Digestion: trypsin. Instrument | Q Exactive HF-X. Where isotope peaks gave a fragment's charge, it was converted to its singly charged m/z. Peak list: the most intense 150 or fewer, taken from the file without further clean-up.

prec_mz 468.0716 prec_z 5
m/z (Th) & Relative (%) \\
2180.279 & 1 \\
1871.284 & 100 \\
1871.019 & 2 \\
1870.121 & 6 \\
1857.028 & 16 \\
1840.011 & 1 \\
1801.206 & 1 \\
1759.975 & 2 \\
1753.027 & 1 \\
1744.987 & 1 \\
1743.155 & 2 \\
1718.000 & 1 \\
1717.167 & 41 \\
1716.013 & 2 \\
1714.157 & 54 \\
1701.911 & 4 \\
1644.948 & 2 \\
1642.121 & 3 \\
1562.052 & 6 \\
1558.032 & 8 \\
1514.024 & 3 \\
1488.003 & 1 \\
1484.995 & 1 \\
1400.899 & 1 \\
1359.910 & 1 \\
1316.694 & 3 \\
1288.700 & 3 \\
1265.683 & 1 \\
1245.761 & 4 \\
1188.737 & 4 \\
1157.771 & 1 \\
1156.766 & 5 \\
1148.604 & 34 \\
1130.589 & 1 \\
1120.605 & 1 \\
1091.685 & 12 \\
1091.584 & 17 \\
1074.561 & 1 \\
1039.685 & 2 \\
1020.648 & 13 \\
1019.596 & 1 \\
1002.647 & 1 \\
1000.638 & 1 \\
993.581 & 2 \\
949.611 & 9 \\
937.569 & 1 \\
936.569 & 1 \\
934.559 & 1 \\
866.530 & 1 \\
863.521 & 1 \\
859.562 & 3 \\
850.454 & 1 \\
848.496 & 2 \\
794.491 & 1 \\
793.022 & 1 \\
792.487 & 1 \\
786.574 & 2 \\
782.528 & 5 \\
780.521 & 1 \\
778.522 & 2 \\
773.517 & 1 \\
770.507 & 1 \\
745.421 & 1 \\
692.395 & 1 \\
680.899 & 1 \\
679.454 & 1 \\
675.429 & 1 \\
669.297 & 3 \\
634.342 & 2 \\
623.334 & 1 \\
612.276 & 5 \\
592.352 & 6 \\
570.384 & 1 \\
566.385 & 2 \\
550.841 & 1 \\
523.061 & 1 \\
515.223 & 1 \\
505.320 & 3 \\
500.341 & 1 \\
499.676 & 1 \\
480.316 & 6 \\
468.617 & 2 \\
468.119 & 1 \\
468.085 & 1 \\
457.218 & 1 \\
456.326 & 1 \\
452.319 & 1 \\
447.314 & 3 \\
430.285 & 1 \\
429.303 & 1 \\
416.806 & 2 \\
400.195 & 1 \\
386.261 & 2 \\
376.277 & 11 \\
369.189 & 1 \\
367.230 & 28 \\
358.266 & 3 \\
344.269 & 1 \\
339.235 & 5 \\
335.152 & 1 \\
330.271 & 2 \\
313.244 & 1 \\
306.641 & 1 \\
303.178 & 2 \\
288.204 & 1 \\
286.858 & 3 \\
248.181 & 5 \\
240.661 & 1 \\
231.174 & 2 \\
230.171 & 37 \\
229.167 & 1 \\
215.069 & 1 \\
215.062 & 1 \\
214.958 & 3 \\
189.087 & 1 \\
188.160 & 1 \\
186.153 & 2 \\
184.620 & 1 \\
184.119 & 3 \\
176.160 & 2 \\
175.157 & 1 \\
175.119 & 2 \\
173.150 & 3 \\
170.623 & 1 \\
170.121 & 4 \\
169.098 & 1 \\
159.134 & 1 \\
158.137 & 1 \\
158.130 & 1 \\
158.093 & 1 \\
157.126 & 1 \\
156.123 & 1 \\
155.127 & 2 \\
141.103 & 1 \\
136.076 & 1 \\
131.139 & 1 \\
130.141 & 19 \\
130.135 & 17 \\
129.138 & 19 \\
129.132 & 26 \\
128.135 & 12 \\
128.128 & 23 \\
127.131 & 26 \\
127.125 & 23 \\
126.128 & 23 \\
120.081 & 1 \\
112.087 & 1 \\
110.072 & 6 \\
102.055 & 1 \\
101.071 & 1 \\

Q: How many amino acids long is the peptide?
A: 15 amino acid residues.

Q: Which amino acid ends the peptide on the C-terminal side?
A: K (lysine).

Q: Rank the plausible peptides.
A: (+229.16)-HLPDRQDGPAAK(+229.16)SEK(+229.16) - 0.99

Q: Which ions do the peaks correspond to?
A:
m/z 101.071: immonium Q
m/z 102.055: immonium E
m/z 110.072: immonium H
m/z 112.087: immonium R-NH3
m/z 126.128: tag reporter
m/z 127.125: tag reporter
m/z 127.131: tag reporter
m/z 128.128: tag reporter
m/z 128.135: tag reporter
m/z 129.132: tag reporter
m/z 129.138: tag reporter
m/z 130.135: tag reporter
m/z 130.141: tag reporter
m/z 131.139: tag reporter
m/z 184.119: b_1^2
m/z 184.620: b_1^2 M+1
m/z 230.171: tag ion
m/z 231.174: tag ion M+1
m/z 240.661: b_2^2
m/z 339.235: a_1
m/z 358.266: y_1-H2O
m/z 367.230: b_1
m/z 369.189: int. PDR
m/z 376.277: y_1
m/z 400.195: int. DRQ
m/z 452.319: a_2
m/z 457.218: int. RQDG
m/z 480.316: b_2
m/z 500.341: int. AAK(+229.16)
m/z 505.320: y_2
m/z 515.223: int. DRQD
m/z 592.352: y_3
m/z 612.276: int. PDRQD
m/z 623.334: b_9^2
m/z 669.297: int. PDRQDG
m/z 680.899: y_9^2
m/z 692.395: b_4
m/z 848.496: b_5
m/z 949.611: y_4
m/z 1020.648: y_5
m/z 1074.561: b_7-NH3
m/z 1091.584: b_7
m/z 1091.685: y_6
m/z 1120.605: a_8
m/z 1130.589: b_8-H2O
m/z 1148.604: b_8
m/z 1188.737: y_7
m/z 1245.761: y_8
m/z 1288.700: a_10
m/z 1316.694: b_10
m/z 1644.948: y_11
m/z 1744.987: b_12
m/z 1759.975: y_12
m/z 1840.011: y_13-NH3
m/z 1857.028: y_13

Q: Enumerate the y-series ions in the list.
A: y1, y2, y3, y4, y5, y6, y7, y8, y9, y11, y12 and y13.

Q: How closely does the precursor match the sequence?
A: Theoretical m/z 468.0716; mass error 0.0 ppm.

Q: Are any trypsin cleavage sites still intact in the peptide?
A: The sequence shows 2: after R5 and K12.

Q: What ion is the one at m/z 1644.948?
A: Assignment for m/z 1644.948: y_11, i.e. the last 11 residues (RQDGPAAKSEK), charge 1+.